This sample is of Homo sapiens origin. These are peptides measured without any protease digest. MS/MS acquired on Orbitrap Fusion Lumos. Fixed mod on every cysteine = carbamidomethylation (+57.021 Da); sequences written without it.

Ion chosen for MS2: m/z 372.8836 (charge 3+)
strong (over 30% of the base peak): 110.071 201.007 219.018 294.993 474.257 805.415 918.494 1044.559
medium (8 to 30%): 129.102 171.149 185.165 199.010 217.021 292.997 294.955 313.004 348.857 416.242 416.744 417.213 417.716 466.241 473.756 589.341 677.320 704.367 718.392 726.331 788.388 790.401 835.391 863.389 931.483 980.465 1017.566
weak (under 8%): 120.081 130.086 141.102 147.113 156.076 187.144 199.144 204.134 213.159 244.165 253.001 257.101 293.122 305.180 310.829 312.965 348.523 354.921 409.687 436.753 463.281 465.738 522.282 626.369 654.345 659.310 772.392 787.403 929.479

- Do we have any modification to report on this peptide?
  No.

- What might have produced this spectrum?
  VVITDRQTGK (prob. 0.99)

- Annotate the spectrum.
  805.415 y7 | 918.494 y8 | 171.149 a2 | 704.367 y6 | 1017.566 y9 | 129.102 y1-H2O | 788.388 y7-NH3 | 589.341 y5 | 787.403 y7-H2O | 147.113 y1 | 130.086 y1-NH3 | 199.144 b2 | 204.134 y2 | 305.180 y3

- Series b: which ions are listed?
  b2.

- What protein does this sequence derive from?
  RNA-binding protein 24 (RBM24, Q9BX46), residues 41 to 50 (shared; other genes: 1).